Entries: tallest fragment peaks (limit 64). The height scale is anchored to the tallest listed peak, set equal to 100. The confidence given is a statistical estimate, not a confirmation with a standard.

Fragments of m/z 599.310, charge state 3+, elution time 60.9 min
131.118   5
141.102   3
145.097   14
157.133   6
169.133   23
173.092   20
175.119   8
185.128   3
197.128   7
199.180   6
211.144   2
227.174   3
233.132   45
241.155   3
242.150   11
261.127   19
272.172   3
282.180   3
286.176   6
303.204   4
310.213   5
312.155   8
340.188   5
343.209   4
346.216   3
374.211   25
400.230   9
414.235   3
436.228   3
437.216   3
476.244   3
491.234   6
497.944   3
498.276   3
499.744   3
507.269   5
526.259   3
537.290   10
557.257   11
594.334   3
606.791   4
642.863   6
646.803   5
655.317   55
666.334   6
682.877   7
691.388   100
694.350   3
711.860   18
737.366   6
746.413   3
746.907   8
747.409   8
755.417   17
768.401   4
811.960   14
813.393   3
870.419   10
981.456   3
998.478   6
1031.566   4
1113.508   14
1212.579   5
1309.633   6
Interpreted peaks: 175.119 [y1], 343.209 [y3], 400.230 [y4], 537.290 [y5], 666.334 [y6], 813.393 [y7], 870.419 [y8], 998.478 [y9], 499.744 [y9²⁺], 1113.508 [y10], 557.257 [y10²⁺], 1212.579 [y11], 606.791 [y11²⁺], 1309.633 [y12], 655.317 [y12²⁺], 711.860 [y13²⁺], 768.401 [y14²⁺], 261.127 [b2], 374.211 [b3], 981.456 [y9-NH3], 491.234 [y9-NH3²⁺], 646.803 [y12-NH3²⁺], 197.128 [b2-CH4SO], 310.213 [b3-CH4SO], 233.132 [a2], 346.216 [a3], 199.180 [int II-CO], 211.144 [int LP], 227.174 [int II], 312.155 [int PVD]
Possible identities:
* M(ox)IILPVDQGFEHGPAR: near certain, 99%
Modifications: oxidation on M1
Monoisotopic mass: 1794.9087 Da
Matched intensity: 50%
Bond coverage: 13 of 15
Protein: fructose-bisphosphate aldolase (Pden_1920, A1B3C0)
Measured neutral mass: 1794.908 Da
Residues the ladder does not order: M1-I2, P14-A15
Probably co-isolated: TALQPPRPGGVTLAFGGR (3+), giving 173.092 [b2], 286.176 [b3], 414.235 [b4], 436.228 [y4], 507.269 [y5], 1031.566 [y11]

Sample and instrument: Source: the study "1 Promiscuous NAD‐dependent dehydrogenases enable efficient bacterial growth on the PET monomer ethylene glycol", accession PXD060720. Derived from Paracoccus denitrificans SD1. Recorded for this sample: material: cells. Proteins were cut into peptides with trypsin. Note that the data were acquired on Orbitrap Exploris 480 with HCD fragmentation.